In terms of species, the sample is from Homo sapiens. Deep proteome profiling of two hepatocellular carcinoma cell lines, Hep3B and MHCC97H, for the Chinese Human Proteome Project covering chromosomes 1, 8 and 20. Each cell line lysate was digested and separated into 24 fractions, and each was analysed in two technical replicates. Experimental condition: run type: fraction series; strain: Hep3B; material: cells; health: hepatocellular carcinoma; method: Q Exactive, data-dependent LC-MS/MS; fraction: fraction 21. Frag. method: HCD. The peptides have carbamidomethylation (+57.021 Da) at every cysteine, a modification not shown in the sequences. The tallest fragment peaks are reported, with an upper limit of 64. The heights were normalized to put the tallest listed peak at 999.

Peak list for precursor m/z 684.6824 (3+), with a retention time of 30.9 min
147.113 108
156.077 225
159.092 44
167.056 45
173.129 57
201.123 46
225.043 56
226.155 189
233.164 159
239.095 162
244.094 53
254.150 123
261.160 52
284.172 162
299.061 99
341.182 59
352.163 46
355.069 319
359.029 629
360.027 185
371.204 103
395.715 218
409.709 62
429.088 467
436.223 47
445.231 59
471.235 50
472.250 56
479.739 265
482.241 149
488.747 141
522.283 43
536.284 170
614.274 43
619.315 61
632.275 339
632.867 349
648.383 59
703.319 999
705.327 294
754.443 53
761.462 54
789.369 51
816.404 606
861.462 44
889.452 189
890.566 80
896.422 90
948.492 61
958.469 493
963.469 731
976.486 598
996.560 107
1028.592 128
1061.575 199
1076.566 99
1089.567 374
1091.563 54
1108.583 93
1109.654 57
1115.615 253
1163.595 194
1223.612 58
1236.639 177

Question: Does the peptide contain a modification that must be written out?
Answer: None.

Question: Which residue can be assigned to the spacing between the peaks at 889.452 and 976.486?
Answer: It works out to 87.034, which fits serine (S) (residue mass 87.032).

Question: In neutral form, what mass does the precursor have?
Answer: That works out to 2051.025 Da: (m/z − 1.00728) × 3.

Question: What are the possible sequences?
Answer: TGFRDQLASIFLACTSHK (99%)

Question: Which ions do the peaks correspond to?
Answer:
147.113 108 y1
156.077 225 ?
159.092 44 ?
167.056 45 ?
173.129 57 SI-28 internal
201.123 46 SI internal
225.043 56 ?
226.155 189 ?
233.164 159 IF-28 internal
239.095 162 ?
244.094 53 DQ internal
254.150 123 ?
261.160 52 IF internal
284.172 162 y2
299.061 99 ?
341.182 59 ?
352.163 46 y6^2
355.069 319 ?
359.029 629 ?
360.027 185 ?
371.204 103 y3
395.715 218 ?
409.709 62 b7^2
429.088 467 ?
436.223 47 b8-18^2
445.231 59 b8^2
471.235 50 ?
472.250 56 y4
479.739 265 b9-18^2
482.241 149 y8^2
488.747 141 b9^2
522.283 43 ?
536.284 170 b10-18^2
614.274 43 y5-18
619.315 61 ?
632.275 339 y5
632.867 349 ?
648.383 59 ?
703.319 999 y6
705.327 294 b6
754.443 53 ?
761.462 54 ?
789.369 51 ?
816.404 606 y7
861.462 44 a8
889.452 189 b8
890.566 80 ?
896.422 90 ?
948.492 61 a9
958.469 493 b9-18
963.469 731 y8
976.486 598 b9
996.560 107 ?
1028.592 128 ?
1061.575 199 a10
1076.566 99 y9
1089.567 374 b10
1091.563 54 ?
1108.583 93 ?
1109.654 57 ?
1115.615 253 ?
1163.595 194 y10
1223.612 58 ?
1236.639 177 b11

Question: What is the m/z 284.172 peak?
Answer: m/z 284.172 is assigned as y2, that is, the last 2 residues (HK), charge 1+.

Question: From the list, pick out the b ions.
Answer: b6, b7, b8, b9, b10 and b11.